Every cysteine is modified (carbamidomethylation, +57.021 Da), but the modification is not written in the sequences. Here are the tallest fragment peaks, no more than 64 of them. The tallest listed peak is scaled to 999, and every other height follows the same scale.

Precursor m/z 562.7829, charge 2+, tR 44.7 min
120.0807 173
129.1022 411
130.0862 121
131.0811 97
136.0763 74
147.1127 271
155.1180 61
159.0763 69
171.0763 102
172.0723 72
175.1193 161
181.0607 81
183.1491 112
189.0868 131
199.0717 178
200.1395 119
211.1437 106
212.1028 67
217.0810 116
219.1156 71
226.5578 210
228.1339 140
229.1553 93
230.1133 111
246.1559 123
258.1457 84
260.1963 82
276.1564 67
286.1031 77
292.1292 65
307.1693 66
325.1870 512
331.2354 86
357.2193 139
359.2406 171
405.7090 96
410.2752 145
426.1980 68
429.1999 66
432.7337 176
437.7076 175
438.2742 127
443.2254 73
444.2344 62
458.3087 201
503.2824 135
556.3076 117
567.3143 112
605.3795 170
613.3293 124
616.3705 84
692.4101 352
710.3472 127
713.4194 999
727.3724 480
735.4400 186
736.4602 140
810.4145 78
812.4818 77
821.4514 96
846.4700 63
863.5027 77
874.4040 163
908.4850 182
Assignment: ESSESFVIAR (99%)
Calculated mass: 1123.5510 Da
Error: +0.3 ppm
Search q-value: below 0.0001
Source protein: TIM-barrel fold metal-dependent hydrolase (Ferpe_1976, H9UET1)
Residues: 80-89
Taxon: Fervidobacterium pennivorans
Neutral mass: 1123.551 Da
Marked peaks:
m/z 120.0807: imm(F)
m/z 175.1193: y1
m/z 189.0868: a2
m/z 199.0717: b2-H2O
m/z 217.0810: b2
m/z 246.1559: y2
m/z 286.1031: b3-H2O
m/z 359.2406: y3
m/z 458.3087: y4
m/z 605.3795: y5
m/z 692.4101: y6
m/z 821.4514: y7
m/z 908.4850: y8
Another precursor seems to contribute: KAENIGNM[+15.9949]VPLNIEK, charge 3, m/z 562.63; its peaks: y1 147.1127, b2 200.1395, y2 276.1564, b4 443.2254, y4 503.2824, b5 556.3076, b6 613.3293, y5 616.3705, y6 713.4194, b7 727.3724, b8 874.4040

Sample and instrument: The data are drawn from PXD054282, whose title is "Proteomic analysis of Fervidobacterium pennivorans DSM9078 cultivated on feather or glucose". Sampled organism(s): Fervidobacterium pennivorans DSM 9078. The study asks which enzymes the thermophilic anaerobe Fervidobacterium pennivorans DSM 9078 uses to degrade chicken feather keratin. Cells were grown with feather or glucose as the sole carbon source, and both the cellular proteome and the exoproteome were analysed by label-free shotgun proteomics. Protease: trypsin. Which instrument? Orbitrap Exploris 480.